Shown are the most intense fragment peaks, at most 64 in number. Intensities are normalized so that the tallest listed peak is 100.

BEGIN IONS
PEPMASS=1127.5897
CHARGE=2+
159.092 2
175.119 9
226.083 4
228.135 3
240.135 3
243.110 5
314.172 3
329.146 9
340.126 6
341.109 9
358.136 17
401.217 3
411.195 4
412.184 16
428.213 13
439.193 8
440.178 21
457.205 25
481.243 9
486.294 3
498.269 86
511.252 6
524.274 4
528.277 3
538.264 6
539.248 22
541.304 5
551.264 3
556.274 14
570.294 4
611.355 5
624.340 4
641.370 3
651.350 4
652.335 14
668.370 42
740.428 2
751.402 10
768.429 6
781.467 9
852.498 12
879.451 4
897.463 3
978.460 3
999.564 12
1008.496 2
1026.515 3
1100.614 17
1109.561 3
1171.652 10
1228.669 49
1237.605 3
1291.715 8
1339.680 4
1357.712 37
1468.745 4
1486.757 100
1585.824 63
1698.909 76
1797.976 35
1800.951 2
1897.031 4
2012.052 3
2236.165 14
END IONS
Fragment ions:
ion	m/z
y1	175.119
b2-17	226.083
b2	243.110
internal DVV	314.172
internal NDV	329.146
b3-18	340.126
b3-17	341.109
b3	358.136
y3	401.217
internal NDVV	428.213
b4-18	439.193
b4-17	440.178
b4	457.205
y4-17	481.243
y4	498.269
a5	528.277
b5-18	538.264
b5-17	539.248
b5	556.274
y5	611.355
b6-18	651.350
b6-17	652.335
y6	668.370
a7	740.428
b7-17	751.402
b7	768.429
y7	781.467
y8	852.498
b8-18	879.451
b8	897.463
y9	999.564
b9-18	1008.496
b9	1026.515
y10	1100.614
y11	1171.652
y12	1228.669
b12-18	1237.605
y13	1357.712
y14-18	1468.745
y14	1486.757
y15	1585.824
y16	1698.909
y17	1797.976
y18	1897.031
Best candidate: QNDVVLVEEGATFAIGLPPER
Estimated confidence: 0.99
Other candidates: none found
Modifications: none; Molecular formula: C100H160N26O33; Theoretical neutral mass: 2253.1641 Da; Cleavages seen: 18 of 20; Stretches of unproven order: Q1-N2, P19-E20

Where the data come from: The sample is from Enterobacter cloacae. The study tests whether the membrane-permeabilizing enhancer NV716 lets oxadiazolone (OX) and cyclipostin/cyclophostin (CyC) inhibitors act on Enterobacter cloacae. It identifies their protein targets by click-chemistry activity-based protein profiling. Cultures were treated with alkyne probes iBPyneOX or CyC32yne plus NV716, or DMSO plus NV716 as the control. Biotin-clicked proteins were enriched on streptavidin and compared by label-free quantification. Digested with trypsin. MS/MS acquired on Q Exactive Plus. Where isotope peaks gave a fragment's charge, it was converted to its singly charged m/z.